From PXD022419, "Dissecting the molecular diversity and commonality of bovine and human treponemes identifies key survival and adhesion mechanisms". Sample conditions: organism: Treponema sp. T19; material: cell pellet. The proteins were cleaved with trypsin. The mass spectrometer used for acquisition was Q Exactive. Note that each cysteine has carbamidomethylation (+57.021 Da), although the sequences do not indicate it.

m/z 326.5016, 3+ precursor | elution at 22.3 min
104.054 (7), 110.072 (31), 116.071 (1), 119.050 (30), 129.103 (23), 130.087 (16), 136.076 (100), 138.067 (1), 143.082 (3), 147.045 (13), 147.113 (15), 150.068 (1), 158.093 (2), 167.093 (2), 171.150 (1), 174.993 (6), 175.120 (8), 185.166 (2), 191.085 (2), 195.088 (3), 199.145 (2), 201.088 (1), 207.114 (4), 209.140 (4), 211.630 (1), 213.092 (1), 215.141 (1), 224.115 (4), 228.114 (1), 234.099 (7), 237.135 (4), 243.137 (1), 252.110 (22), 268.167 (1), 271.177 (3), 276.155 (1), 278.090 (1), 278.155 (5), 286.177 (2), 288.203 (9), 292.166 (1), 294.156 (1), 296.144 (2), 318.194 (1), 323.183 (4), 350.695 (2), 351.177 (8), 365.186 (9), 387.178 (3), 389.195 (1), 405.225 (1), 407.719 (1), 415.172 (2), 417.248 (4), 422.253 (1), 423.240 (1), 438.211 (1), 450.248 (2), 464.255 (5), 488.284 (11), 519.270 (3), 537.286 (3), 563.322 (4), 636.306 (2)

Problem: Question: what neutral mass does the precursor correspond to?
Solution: (m/z − 1.00728) × 3 = 976.483 Da.

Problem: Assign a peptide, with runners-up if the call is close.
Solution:
1. YGGHVVSMK (0.99)

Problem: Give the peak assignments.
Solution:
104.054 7 immonium M
110.072 31 immonium H
116.071 1 none
119.050 30 none
129.103 23 y1-H2O
130.087 16 y1-NH3
136.076 100 immonium Y
138.067 1 none
143.082 3 none
147.045 13 none
147.113 15 y1
150.068 1 none
158.093 2 none
167.093 2 internal GH-CO
171.150 1 internal VV-CO
174.993 6 none
175.120 8 none
185.166 2 none
191.085 2 none
195.088 3 internal GH
199.145 2 internal VV
201.088 1 none
207.114 4 none
209.140 4 internal HV-CO
211.630 1 none
213.092 1 none
215.141 1 none
224.115 4 y4-NH3(2+)
228.114 1 none
234.099 7 none
237.135 4 internal HV
243.137 1 none
252.110 22 internal GGH
268.167 1 internal VVS-H2O
271.177 3 none
276.155 1 none
278.090 1 none
278.155 5 y2
286.177 2 internal VVS
288.203 9 none
292.166 1 none
294.156 1 internal GHV
296.144 2 none
318.194 1 none
323.183 4 none
350.695 2 y6(2+)
351.177 8 internal GGHV
365.186 9 y3
387.178 3 a4
389.195 1 none
405.225 1 none
407.719 1 y8(2+)
415.172 2 b4
417.248 4 none
422.253 1 none
423.240 1 none
438.211 1 none
450.248 2 none
464.255 5 y4
488.284 11 none
519.270 3 none
537.286 3 none
563.322 4 y5
636.306 2 none

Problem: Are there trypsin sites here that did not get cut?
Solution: Missed sites: 0.

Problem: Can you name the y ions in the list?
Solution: y1, y2, y3, y4, y5, y6 and y8.

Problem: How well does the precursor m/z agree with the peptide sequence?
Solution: Using the theoretical m/z of 326.5006, one obtains an error of +3.0 ppm.